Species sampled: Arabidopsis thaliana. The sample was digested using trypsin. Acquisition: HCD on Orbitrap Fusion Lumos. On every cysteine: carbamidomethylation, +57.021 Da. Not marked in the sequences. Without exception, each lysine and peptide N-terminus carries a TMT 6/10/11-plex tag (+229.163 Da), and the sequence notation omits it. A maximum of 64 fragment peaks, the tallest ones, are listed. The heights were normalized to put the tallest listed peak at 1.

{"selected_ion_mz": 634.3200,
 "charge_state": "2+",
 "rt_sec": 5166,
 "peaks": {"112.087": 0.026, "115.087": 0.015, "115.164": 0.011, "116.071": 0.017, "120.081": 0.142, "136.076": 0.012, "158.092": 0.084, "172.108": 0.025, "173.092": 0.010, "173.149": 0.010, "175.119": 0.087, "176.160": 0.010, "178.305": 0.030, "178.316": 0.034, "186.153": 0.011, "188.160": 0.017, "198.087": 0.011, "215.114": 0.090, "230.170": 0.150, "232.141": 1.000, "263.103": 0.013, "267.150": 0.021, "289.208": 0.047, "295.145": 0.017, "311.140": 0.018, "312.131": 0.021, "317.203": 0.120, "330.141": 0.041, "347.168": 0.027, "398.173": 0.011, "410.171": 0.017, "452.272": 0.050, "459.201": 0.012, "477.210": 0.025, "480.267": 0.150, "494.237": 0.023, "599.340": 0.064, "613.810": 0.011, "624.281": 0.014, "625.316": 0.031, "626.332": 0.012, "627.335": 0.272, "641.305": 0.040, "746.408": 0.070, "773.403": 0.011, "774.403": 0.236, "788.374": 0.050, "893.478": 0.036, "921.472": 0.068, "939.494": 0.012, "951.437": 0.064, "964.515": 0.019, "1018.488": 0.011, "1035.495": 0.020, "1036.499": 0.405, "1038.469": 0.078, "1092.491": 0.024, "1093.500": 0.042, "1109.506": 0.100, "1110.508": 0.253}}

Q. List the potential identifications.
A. SYFFFDGR (very high, 99%)

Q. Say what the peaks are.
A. 175.119 y1+ | 232.141 y2+ | 347.168 y3+ | 494.237 y4+ | 641.305 y5+ | 788.374 y6+ | 951.437 y7+ | 317.203 b1+ | 480.267 b2+ | 627.335 b3+ | 774.403 b4+ | 921.472 b5+ | 1036.499 b6+ | 158.092 y1-NH3+ | 215.114 y2-NH3+ | 330.141 y3-NH3+ | 477.210 y4-NH3+ | 624.281 y5-NH3+ | 1018.488 b6-H2O+ | 289.208 a1+ | 452.272 a2+ | 599.340 a3+ | 746.408 a4+ | 893.478 a5+ | 625.316 precursor-H2O++ | 263.103 internal FD | 267.150 internal FF-CO | 295.145 internal FF | 311.140 internal YF | 410.171 internal FFD | 112.087 imm R-NH3 | 120.081 imm F | 136.076 imm Y | 230.170 cleaved tag

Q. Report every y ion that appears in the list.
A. y1, y2, y3, y4, y5, y6 and y7.

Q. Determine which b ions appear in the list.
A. b1, b2, b3, b4, b5 and b6.

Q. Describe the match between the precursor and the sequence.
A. The mass error is +1.4 ppm, as the calculated m/z is 634.3191.

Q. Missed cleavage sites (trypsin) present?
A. None were missed.